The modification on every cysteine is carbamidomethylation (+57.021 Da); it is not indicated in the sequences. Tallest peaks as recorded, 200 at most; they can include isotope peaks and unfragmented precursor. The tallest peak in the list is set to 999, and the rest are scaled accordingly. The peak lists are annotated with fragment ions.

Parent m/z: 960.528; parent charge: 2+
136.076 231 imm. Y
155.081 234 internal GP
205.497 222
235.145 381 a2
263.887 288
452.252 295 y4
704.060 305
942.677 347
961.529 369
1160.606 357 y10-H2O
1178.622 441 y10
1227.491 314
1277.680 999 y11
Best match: YVGPLLVQLQELDGTFK, probability 0.60
Precursor neutral mass: 1919.041 Da

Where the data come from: Species listed for the study: Spodoptera frugiperda and Trichoplusia ni. Recorded for this sample: strain: High Five; material: cells; extract: tryptic peptides, high pH reversed-phase prefractionated; method: MaxQuant Andromeda peak list, HCD FTMS. Enzyme used for proteolysis: trypsin. Fragments with a clear isotope pattern were recalculated as singly charged ions.